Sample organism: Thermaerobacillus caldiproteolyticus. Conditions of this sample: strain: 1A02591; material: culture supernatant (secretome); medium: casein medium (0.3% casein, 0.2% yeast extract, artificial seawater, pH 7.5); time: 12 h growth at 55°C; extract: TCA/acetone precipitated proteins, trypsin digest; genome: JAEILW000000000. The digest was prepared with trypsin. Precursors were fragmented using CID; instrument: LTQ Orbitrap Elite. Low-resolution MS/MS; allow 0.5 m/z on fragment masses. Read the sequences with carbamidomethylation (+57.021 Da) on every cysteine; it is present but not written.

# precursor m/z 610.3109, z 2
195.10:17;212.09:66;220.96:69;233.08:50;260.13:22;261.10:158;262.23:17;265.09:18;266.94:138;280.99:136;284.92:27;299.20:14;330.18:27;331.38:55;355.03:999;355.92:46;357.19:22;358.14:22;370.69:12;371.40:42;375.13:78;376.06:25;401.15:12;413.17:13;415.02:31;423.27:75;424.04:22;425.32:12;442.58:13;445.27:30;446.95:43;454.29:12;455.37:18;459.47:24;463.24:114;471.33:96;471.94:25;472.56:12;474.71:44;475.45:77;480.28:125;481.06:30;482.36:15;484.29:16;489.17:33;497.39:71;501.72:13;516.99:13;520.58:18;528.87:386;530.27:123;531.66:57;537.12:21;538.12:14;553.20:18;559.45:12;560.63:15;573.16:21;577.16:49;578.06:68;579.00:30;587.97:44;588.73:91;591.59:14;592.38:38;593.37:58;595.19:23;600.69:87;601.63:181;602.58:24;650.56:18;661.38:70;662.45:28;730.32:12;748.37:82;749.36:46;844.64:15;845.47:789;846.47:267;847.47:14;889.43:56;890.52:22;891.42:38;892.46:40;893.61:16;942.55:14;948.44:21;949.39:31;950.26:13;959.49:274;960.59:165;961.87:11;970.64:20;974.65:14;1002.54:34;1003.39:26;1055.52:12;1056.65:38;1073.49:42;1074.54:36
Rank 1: YPNPSMAQLAK, probability 0.99
PTMs: none | Theoretical neutral mass: 1218.6067 Da | Error: +0.5 ppm | Matched intensity: 45% | Bond coverage: 9 of 10 | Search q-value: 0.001 | Protein: Aminopeptidase (HNR31_000594, A0A7V9Z4D5) | Taxon: Thermaerobacillus caldiproteolyticus | Precursor neutral mass: 1218.607 Da | Order taken from the database: A7-Q8
Labelled peaks: {"a2": 233.08, "b2": 261.10, "b3-H2O": 357.19, "b3-NH3": 358.14, "b3": 375.13, "b3 isotope": 376.06, "y9-H2O²⁺": 471.33, "y9²⁺": 480.28, "y10²⁺": 528.87, "y5": 530.27, "y6": 661.38, "y6 isotope": 662.45, "y7": 748.37, "y7 isotope": 749.36, "y8": 845.47, "y8 isotope": 846.47, "b8": 889.43, "b8 isotope": 890.52, "y9": 959.49, "y9 isotope": 960.59, "b9": 1002.54, "b9 isotope": 1003.39, "b10": 1073.49, "b10 isotope": 1074.54}